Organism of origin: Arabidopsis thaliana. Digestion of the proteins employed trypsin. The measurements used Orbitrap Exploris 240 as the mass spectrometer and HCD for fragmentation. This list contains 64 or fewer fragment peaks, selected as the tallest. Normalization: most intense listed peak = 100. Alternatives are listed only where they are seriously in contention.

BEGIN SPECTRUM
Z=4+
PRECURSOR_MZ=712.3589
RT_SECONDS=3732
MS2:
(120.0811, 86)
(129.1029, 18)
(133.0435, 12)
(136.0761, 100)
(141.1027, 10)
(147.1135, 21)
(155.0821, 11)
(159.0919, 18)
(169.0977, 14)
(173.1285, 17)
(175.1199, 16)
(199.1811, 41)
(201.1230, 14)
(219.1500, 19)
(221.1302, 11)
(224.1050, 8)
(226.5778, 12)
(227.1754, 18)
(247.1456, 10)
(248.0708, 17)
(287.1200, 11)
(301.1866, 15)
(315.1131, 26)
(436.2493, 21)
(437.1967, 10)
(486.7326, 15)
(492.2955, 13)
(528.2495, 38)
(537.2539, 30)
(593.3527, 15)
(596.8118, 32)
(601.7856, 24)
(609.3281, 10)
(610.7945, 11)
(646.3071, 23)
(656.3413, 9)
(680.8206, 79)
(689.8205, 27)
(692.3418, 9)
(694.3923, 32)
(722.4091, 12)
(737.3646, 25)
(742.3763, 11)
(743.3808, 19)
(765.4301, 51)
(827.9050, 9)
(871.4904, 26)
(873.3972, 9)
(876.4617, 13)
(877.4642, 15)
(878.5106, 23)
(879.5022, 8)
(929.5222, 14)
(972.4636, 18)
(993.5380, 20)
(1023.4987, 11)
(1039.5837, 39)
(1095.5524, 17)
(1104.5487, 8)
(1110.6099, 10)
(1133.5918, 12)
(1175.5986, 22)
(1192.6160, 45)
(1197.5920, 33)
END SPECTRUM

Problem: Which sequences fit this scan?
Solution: RYHEETGVTFASLYPGC(cam)IATTGLFR
Assignment confidence: near certain

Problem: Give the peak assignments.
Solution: 120.0811 = immonium F, 133.0435 = immonium C(cam), 136.0761 = immonium Y, 155.0821 = internal PG, 173.1285 = internal VT-28, 175.1199 = y1, 201.1230 = internal VT, 315.1131 = internal PGC(cam), 437.1967 = b7^2, 486.7326 = b8^2, 492.2955 = y4, 528.2495 = b9-18^2, 537.2539 = b9^2, 596.8118 = y11^2, 601.7856 = b10-18^2, 610.7945 = b10^2, 646.3071 = b11^2, 680.8206 = b12-18^2, 689.8205 = b12^2, 694.3923 = y6, 737.3646 = b13-18^2, 765.4301 = y7, 827.9050 = b14^2, 873.3972 = b7, 878.5106 = y8, 972.4636 = b8, 1095.5524 = y10, 1175.5986 = y11-17, 1192.6160 = y11

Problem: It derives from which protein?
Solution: Protochlorophyllide reductase C, chloroplastic (PORC, O48741), residues 293 to 317; the same sequence is also encoded elsewhere (other genes: 1).

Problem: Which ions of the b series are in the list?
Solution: b7, b8, b9, b10, b11, b12 and b14.